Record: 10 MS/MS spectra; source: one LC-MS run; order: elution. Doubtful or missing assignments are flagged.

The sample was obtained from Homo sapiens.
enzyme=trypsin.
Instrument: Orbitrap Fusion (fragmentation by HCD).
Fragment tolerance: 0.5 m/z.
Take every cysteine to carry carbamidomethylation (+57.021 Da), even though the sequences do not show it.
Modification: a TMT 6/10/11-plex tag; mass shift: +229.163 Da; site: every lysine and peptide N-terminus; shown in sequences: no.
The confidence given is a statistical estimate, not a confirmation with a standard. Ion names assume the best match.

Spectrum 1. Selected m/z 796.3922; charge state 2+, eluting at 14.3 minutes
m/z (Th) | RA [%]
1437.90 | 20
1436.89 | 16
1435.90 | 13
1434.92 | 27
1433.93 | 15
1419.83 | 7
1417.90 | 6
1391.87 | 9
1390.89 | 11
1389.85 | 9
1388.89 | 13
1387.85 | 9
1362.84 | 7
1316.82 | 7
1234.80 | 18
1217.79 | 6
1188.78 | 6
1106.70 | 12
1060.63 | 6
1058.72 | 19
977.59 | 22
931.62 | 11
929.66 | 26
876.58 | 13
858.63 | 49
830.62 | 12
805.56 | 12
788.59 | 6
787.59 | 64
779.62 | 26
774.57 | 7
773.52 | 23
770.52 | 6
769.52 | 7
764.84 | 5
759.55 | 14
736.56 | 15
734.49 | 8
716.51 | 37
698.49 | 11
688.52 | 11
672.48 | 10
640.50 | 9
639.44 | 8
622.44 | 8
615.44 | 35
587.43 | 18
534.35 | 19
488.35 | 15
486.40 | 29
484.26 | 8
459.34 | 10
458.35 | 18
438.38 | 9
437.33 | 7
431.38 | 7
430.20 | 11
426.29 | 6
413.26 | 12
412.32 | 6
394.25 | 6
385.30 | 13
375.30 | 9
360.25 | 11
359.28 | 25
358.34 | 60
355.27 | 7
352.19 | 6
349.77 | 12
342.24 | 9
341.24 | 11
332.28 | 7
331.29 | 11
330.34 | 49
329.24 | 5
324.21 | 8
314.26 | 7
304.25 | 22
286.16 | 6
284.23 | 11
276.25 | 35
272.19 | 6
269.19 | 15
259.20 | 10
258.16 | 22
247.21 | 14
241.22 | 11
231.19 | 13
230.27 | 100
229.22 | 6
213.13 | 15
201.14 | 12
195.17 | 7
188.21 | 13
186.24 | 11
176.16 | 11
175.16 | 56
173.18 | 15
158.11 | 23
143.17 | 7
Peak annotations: y1+ +R at 175.16; y2+ +T at 276.25; y4+ +T(fo)E at 534.35; y6+ +AE at 734.49; y7+ +A at 805.56; y8+ +A at 876.58; y9+ +T at 977.59; y10+ +E at 1106.70; y11+ +Q at 1234.80; b1+ +Q at 358.34; b2+ +Q at 486.40; b3+ +E at 615.44; b4+ +T at 716.51; b6+ +AA at 858.63; b7+ +A at 929.66; b8+ +E at 1058.72; b10+ +T(fo)E at 1316.82; b11+ +T at 1417.90; y11-NH3+ at 1217.79; b4-H2O+ at 698.49; b5-H2O+ at 769.52; a1+ at 330.34; a2+ at 458.35; a3+ at 587.43; a4+ at 688.52; a5+ at 759.55; a6+ at 830.62
Best hit: QQETAAAET(fo)ETR
Estimated probability: 0.80
Other candidates: QQETAAAETET(fo)R (0.05)

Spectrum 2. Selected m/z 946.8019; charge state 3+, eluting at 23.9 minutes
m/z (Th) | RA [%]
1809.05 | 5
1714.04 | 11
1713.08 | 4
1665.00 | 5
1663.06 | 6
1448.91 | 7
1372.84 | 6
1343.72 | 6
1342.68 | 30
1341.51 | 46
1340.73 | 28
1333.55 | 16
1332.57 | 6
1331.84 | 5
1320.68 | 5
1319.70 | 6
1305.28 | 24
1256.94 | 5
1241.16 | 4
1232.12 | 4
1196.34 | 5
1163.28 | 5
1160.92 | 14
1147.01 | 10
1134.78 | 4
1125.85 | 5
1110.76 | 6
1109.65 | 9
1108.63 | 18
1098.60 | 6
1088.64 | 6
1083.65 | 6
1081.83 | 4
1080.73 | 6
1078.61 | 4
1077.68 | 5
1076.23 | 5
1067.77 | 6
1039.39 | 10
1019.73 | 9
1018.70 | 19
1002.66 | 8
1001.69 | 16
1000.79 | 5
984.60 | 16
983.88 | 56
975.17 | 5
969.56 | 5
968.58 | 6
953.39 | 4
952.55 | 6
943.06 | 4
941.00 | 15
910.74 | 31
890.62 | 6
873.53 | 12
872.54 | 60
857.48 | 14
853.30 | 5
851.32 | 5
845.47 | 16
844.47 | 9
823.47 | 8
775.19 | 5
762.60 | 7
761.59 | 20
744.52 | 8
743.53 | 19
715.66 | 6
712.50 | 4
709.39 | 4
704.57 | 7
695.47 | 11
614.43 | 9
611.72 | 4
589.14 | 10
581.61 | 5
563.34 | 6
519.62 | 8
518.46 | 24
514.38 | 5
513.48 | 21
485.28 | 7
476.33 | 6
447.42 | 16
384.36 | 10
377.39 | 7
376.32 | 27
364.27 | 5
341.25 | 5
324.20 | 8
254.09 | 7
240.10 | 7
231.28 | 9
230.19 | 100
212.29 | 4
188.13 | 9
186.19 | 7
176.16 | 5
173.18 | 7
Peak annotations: y1+ +K at 376.32; y2+ +A at 447.42; y3+ +A at 518.46; y5+ +GE at 704.57; y6+ +G at 761.59; y7+ +E at 890.62; y8+ +Q at 1018.70; y14+ at 1714.04; y14++ at 857.48; y16++ +PR at 983.88; y21++ at 1256.94; b2+ +PG at 384.36; b3+ +E at 513.48; b4+ +T at 614.43; b5+ +E at 743.53; b6+ +E at 872.54; b10+ at 1319.70; b11+ +E at 1448.91; b14++ +QQ(deam)D at 910.74; b19++ at 1160.92; b21++ +AA at 1232.12; y8-NH3+ at 1001.69; b8-NH3+ at 1108.63; b13-H2O++ or a6+ at 844.47; precursor-H2O+++ at 941.00; y1+ 13C at 377.39; b3+ 13C at 514.38; y3+ 13C at 519.62; y6+ 13C at 762.60; y8-NH3+ 13C at 1002.66; y8+ 13C at 1019.73; b8-NH3+ 13C at 1109.65; b10+ 13C at 1320.68
Best hit: PGETEEPRPPEQQ(deam)DQEGGEAAK
Estimated probability: 0.45
Other candidates: PGETEEPRPPEQ(deam)QDQEGGEAAK (0.40); PGETEEPRPPEQQDQ(deam)EGGEAAK (0.10)

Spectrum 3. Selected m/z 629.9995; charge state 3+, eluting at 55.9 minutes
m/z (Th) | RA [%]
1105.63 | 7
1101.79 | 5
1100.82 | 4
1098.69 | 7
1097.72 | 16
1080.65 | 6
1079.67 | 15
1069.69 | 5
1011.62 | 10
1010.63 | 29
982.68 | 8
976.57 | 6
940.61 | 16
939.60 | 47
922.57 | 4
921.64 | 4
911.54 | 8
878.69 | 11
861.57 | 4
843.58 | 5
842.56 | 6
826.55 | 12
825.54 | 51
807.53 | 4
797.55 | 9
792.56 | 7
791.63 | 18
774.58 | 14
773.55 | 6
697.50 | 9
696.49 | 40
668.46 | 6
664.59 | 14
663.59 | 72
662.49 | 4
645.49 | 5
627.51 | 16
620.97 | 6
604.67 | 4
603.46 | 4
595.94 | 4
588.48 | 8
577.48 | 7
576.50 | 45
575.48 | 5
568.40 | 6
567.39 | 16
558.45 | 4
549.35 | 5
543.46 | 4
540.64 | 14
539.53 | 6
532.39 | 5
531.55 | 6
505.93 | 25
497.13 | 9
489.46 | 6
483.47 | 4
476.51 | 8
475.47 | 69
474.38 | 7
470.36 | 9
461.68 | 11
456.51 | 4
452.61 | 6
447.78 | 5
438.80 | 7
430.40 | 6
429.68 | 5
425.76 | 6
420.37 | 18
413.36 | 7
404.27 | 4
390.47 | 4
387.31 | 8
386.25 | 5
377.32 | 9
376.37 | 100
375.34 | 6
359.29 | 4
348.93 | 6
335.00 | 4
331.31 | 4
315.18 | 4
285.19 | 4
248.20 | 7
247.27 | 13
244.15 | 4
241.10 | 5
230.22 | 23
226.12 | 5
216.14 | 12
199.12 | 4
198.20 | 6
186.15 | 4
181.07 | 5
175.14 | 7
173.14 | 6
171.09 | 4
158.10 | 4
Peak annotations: y1+ +K at 376.37; y2+ +V at 475.47; y3+ +T at 576.50; y4+ +S at 663.59; y5+ +Q at 791.63; y6+ +S at 878.69; b1+ +W(kyn) at 420.37; b2+ +F at 567.39; b3+ +E at 696.49; b4+ +E at 825.54; b5+ +N at 939.60; b5++ at 470.36; b6+ +A at 1010.63; b6++ at 505.93; b7+ +S at 1097.72; y5-NH3+ at 774.58; b4-H2O+ at 807.53; b5-NH3+ at 922.57; b6-H2O++ at 497.13; b7-H2O+ at 1079.67; b7-H2O++ at 540.64; a2+ at 539.53; a3+ at 668.46; a4+ at 797.55; y1+ 13C at 377.32; y2+ 13C at 476.51; b2+ 13C at 568.40; y3+ 13C at 577.48; y4+ 13C at 664.59; b3+ 13C at 697.50; y5+ 13C at 792.56; b4+ 13C at 826.55; b5+ 13C at 940.61; b6+ 13C at 1011.62; b7+ 13C at 1098.69
Best hit: W(kyn)FEENASQSTVK
Estimated probability: 0.90
Other candidates: none in contention

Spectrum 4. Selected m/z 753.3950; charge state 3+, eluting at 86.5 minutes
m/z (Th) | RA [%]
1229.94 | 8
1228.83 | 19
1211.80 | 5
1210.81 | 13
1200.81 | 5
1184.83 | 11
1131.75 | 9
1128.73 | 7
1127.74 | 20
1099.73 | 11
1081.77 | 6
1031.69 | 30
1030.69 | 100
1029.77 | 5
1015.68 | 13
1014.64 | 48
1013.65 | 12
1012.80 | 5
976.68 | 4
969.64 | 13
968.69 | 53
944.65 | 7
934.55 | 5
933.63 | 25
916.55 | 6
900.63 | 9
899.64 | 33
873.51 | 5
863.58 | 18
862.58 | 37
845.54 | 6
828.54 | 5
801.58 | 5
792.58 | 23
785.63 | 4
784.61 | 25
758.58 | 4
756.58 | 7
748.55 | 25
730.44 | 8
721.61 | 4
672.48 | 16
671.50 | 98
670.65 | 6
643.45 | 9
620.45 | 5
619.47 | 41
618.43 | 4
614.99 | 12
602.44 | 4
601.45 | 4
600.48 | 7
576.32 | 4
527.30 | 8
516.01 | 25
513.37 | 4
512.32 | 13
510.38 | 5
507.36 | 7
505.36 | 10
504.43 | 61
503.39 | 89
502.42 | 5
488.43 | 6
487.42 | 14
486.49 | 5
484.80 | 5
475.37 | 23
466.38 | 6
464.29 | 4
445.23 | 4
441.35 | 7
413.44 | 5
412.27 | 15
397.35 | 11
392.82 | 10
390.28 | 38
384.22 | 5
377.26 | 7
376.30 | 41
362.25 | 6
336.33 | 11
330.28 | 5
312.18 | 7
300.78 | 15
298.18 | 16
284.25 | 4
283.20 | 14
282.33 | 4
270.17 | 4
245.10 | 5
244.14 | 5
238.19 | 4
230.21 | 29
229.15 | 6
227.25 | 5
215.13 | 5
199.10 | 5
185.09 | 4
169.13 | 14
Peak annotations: y1+ +K at 376.30; y2+ +Q at 504.43; y3+ +D at 619.47; y4+ +E at 748.55; y5+ +N at 862.58; y6+ +A at 933.63; y7+ +P at 1030.69; y7++ at 516.01; y8+ +T at 1131.75; b1+ +C at 390.28; b2+ +I at 503.39; b3+ +P at 600.48; b4+ +A at 671.50; b4++ at 336.33; b5+ +L at 784.61; b5++ at 392.82; b6+ +D at 899.64; b7+ +S(fo) at 1014.64; b8+ +L at 1127.74; b9+ +T at 1228.83; b9++ at 614.99; y2-H2O+ at 486.49; y2-NH3+ at 487.42; y5-NH3+ at 845.54; y6-NH3+ at 916.55; y7-NH3+ at 1013.65; a1+ at 362.25; a2+ at 475.37; y1+ 13C at 377.26; y2-NH3+ 13C at 488.43; y2+ 13C at 505.36; y3+ 13C at 620.45; b4+ 13C at 672.48; b5+ 13C at 785.63; y5+ 13C at 863.58; b6+ 13C at 900.63; y6+ 13C at 934.55; b7+ 13C at 1015.68; y7+ 13C at 1031.69; b8+ 13C at 1128.73; b9+ 13C at 1229.94
Best hit: CIPALDS(fo)LTPANEDQK
Estimated probability: 0.85
Other candidates: none of these (0.15)

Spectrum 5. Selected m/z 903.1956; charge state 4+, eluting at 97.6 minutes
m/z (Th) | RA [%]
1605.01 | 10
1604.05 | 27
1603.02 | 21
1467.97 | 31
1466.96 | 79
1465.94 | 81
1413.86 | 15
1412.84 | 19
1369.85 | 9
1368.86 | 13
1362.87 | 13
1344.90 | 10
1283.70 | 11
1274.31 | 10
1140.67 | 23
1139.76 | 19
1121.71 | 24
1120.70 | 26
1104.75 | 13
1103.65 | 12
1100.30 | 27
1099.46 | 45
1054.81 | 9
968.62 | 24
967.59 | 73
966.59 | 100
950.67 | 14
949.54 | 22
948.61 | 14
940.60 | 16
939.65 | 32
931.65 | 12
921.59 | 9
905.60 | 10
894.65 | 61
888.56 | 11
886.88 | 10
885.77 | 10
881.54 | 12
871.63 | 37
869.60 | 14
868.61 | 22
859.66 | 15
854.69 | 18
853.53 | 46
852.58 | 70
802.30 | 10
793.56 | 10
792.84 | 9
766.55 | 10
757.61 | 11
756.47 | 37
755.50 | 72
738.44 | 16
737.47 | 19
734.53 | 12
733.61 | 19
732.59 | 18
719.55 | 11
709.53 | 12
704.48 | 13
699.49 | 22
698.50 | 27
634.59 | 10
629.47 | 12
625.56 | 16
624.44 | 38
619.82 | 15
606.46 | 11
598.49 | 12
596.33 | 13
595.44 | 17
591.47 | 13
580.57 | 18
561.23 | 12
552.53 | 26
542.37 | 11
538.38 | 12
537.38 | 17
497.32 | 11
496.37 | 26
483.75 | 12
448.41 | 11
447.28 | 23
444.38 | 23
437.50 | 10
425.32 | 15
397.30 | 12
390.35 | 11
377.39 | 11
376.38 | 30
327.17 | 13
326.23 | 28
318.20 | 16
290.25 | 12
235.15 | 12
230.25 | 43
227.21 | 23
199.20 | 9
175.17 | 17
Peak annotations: y1+ +R at 175.17; y7+ at 699.49; y8+ +G at 756.47; y9+ +I at 869.60; y10+ +A at 940.60; y15+ at 1369.85; y17+ +HP at 1604.05; y23++ at 1099.46; y26++ +GYE at 1274.31; b1+ +C at 390.35; b2+ +F at 537.38; b3+ +S at 624.44; b4+ +I at 737.47; b5+ +D at 852.58; b6+ +N at 966.59; b8+ +PG at 1120.70; b9+ +Y at 1283.70; b10+ +E at 1412.84; b11++ +P at 755.50; b3-H2O+ at 606.46; b4-H2O+ at 719.55; b6-H2O+ at 948.61; b6-NH3+ at 949.54; b8-NH3+ at 1103.65; a4+ at 709.53; y12+ or b19-H2O++ at 1140.67; b3+ 13C at 625.56; y8+ 13C at 757.61; b5+ 13C at 853.53; b6-NH3+ 13C at 950.67; b6+ 13C at 967.59; b8+ 13C at 1121.71; b10+ 13C at 1413.86; y17+ 13C at 1605.01
Best hit: CFSIDNPGYEPEVVAVHPGGDTVAIGGVDGN(-nh3)VR
Estimated probability: 0.65
Other candidates: none of these (0.35)

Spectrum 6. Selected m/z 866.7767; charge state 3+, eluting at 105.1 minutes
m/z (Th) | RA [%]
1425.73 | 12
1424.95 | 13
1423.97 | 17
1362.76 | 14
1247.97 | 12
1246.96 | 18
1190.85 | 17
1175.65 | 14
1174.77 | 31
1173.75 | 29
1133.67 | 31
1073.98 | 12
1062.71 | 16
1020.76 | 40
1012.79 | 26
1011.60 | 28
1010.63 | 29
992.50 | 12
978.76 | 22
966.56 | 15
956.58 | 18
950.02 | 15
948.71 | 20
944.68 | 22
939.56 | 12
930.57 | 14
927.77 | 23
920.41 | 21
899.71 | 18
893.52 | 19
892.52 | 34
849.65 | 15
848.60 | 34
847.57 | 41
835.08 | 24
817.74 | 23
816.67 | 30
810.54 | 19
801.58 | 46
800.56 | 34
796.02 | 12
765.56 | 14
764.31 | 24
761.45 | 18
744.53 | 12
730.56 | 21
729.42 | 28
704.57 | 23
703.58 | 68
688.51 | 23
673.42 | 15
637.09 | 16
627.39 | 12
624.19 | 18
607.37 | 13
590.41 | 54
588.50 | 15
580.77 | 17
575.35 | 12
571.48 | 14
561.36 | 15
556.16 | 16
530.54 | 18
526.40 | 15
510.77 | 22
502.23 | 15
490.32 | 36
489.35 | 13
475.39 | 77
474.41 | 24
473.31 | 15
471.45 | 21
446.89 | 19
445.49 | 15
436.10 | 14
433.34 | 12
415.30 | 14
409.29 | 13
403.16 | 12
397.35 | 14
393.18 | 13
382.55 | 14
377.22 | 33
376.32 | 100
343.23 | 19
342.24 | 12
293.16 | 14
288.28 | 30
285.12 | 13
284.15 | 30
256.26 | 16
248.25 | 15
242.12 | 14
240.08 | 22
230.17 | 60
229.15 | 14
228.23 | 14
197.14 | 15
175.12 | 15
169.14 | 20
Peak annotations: y1+ +K at 376.32; y2+ +V at 475.39; y3+ +D at 590.41; y4+ +L at 703.58; y5+ +L at 816.67; y6+ +Q at 944.68; b2+ +DQ at 473.31; b5+ +M(diox)QQ at 892.52; b6+ +Q at 1020.76; b7+ +L at 1133.67; b9+ +ND at 1362.76; b13++ at 948.71; b15++ +LD at 1062.71; b13-H2O++ at 939.56; y1+ 13C at 377.22; y4+ 13C at 704.57; b5+ 13C at 893.52
Best hit: DQM(diox)QQQLNDYEQLLDVK
Estimated probability: 0.85
Other candidates: none of these (0.15)

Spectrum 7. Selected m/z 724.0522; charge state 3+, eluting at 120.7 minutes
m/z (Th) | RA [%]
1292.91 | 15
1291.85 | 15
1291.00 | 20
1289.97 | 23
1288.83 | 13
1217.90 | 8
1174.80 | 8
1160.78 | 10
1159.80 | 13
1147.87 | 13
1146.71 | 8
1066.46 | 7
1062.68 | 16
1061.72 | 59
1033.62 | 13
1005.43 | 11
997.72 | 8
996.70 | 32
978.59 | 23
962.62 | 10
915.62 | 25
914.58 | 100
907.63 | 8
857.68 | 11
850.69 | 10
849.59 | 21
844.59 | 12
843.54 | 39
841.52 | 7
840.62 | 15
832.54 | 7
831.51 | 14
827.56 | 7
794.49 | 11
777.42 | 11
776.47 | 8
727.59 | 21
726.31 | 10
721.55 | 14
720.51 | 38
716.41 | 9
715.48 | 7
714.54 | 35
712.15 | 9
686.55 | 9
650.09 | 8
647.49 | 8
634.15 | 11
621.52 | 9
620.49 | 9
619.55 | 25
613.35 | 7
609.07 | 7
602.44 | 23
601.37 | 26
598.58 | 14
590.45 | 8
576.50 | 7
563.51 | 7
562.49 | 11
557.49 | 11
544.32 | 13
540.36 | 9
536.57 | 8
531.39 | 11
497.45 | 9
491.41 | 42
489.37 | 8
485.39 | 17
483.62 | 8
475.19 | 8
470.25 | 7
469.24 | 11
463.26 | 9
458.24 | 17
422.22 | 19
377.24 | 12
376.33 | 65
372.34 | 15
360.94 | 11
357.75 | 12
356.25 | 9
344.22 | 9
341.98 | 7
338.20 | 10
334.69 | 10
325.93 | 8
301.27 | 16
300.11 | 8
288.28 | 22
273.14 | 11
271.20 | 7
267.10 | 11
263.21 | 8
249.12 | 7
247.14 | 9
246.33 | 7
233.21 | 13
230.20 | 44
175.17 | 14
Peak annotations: y1+ +K at 376.33; y2+ +D at 491.41; y2++ at 246.33; y3+ +Q at 619.55; y4+ +T at 720.51; y4++ at 360.94; y5+ +E at 849.59; y6+ +F at 996.70; b1+ +A at 301.27; b2+ +A at 372.34; b4+ +NS(fo) at 601.37; b5+ +L at 714.54; b6+ +E at 843.54; b7+ +A at 914.58; b8+ +F at 1061.72; b8++ at 531.39; b9+ +I at 1174.80; b11++ +FE at 726.31; b13++ +TQ at 840.62; y6-H2O+ at 978.59; a5+ at 686.55; y5-H2O+ or b13-H2O++ at 831.51; y1+ 13C at 377.24; y3+ 13C at 620.49; b5+ 13C at 715.48; y4+ 13C at 721.55; b6+ 13C at 844.59; y5+ 13C at 850.69; b7+ 13C at 915.62; y6+ 13C at 997.72; b8+ 13C at 1062.68
Best hit: AANS(fo)LEAFIFETQDK
Estimated probability: 0.85
Other candidates: none of these (0.15)

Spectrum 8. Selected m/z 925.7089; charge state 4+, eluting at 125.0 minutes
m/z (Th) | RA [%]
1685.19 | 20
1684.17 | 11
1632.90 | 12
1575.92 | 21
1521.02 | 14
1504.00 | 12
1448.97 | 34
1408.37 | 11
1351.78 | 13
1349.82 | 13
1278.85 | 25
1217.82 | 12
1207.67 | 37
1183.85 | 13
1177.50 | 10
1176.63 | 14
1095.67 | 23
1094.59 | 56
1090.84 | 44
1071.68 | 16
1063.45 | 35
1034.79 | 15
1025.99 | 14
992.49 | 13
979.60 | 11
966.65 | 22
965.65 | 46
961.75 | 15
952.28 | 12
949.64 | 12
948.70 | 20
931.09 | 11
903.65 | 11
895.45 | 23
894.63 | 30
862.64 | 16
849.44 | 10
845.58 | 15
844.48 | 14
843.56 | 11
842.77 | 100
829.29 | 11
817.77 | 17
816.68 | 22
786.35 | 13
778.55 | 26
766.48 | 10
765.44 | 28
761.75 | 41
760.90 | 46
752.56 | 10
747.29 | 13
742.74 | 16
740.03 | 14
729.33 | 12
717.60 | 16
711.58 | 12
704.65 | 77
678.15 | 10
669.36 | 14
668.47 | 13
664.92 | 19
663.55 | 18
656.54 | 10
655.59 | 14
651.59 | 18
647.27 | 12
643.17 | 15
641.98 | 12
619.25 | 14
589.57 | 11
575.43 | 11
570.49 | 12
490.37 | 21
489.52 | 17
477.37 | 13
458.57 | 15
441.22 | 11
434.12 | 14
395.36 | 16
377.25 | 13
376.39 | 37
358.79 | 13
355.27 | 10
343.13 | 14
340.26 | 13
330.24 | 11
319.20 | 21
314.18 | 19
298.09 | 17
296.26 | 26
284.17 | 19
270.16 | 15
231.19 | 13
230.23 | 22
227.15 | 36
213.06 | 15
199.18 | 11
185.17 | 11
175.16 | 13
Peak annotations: y1+ +R at 175.16; y3+ +SG at 319.20; y6+ +EW(diox)V at 765.44; y7+ +E at 894.63; y8+ +A at 965.65; y9+ +E at 1094.59; y10+ +L at 1207.67; y11+ +A at 1278.85; y12+ +A at 1349.82; y13++ +E at 740.03; y14+ +P at 1575.92; y15+ +G at 1632.90; y20++ at 1090.84; b3++ +KSD at 395.36; b6++ +LFQ at 589.57; b7++ +D at 647.27; b8++ +D at 704.65; b9+ +L at 1521.02; b9++ at 760.90; b10+ +Y at 1684.17; b10++ at 842.77; b14++ at 1034.79; b15++ +G at 1063.45; b9-NH3+ at 1504.00; y6+ 13C at 766.48; y8+ 13C at 966.65; y9+ 13C at 1095.67
Best hit: KSDLFQDDLYPDTAGPEAALEAEEW(diox)VSGR
Estimated probability: 0.85
Other candidates: none of these (0.15)

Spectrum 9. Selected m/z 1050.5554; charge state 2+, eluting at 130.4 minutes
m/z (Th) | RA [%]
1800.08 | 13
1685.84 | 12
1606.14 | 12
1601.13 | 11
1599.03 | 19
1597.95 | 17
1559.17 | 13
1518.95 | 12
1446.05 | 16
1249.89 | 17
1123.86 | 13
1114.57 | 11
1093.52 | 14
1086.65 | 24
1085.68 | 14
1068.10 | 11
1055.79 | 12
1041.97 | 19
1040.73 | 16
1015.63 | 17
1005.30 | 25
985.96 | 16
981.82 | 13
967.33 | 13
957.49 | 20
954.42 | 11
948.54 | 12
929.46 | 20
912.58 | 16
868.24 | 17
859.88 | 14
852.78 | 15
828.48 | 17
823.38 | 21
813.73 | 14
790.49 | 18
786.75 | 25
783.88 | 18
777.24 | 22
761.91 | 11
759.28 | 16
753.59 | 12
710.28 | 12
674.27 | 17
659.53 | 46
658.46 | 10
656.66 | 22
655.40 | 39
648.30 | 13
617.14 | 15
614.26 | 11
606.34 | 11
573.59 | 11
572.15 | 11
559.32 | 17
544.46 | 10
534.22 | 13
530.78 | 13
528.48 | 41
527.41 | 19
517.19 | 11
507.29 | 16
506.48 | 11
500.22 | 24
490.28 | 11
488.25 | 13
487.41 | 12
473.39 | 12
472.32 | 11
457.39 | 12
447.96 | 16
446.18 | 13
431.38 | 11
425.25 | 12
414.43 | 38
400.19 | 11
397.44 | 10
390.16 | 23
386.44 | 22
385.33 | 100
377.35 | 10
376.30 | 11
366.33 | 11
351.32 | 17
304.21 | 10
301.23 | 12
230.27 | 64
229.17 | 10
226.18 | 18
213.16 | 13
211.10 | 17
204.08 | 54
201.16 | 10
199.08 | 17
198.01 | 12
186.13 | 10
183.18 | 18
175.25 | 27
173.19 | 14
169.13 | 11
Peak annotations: y1+ +R at 175.25; y3+ +PL at 385.33; y4+ +D at 500.22; y9++ at 472.32; y16+ at 1685.84; b1+ +A at 301.23; b2+ +L at 414.43; b3+ +L at 527.41; b4+ +Q at 655.40; b8+ or y11+ at 1085.68
Best hit: ALLQMVEAAGAAEDDPLR isolated at M+1
Estimated probability: 0.99
Other candidates: none in contention

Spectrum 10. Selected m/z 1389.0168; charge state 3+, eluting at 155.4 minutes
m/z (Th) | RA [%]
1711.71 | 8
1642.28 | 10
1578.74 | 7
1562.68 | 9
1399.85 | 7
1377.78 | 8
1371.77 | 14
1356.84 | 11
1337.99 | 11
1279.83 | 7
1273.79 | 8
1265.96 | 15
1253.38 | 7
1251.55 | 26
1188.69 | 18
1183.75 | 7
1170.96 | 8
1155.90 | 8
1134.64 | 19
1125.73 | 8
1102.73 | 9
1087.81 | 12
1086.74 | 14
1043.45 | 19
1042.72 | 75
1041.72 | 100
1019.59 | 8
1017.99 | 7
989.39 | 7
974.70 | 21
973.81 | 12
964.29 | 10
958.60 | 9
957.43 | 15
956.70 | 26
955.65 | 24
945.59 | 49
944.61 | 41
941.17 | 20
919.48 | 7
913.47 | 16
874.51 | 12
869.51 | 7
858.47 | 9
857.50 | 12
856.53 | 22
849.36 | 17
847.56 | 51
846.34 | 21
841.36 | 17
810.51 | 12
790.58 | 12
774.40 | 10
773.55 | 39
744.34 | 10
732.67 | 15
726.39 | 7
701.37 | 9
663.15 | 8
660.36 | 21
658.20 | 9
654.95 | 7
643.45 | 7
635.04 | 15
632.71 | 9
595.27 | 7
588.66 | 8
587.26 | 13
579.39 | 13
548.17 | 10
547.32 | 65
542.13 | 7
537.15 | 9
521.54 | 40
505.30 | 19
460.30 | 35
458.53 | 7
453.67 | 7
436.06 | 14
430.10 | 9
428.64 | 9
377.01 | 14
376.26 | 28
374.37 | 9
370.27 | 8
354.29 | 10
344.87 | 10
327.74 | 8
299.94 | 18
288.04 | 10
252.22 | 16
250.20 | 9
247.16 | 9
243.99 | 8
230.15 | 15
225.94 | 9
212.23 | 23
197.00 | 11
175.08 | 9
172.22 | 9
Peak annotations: y1+ +K at 376.26; y2+ +E at 505.30; y5+ +GVE at 790.58; y6+ +G at 847.56; y7+ +P at 944.61; y8+ +P at 1041.72; y8++ at 521.54; b2+ +DD at 460.30; b3+ +S at 547.32; b4+ +I at 660.36; b5+ +I at 773.55; b6+ +T at 874.51; b8+ +VL at 1086.74; b6-H2O+ at 856.53; b7-H2O+ at 955.65; b12-NH3+ at 1399.85; a7+ at 945.59; b3+ 13C at 548.17; b5+ 13C at 774.40; b6-H2O+ 13C at 857.50; y8+ 13C at 1042.72; b8+ 13C at 1087.81
Best hit: DDSIITVLTGN(deam)GDYYSSGNDLTNFTDIPPGGVEEK isolated at M+2
Estimated probability: 0.55
Other candidates: DDSIITVLTGNGDYYSSGNDLTN(deam)FTDIPPGGVEEK isolated at M+2 (0.15); DDSIITVLTGNGDYYSSGN(deam)DLTNFTDIPPGGVEEK isolated at M+2 (0.10); DDSIITVLTGNGDYYSSGNDLTNFTDIPPGGVEEK isolated at M+3 (0.05)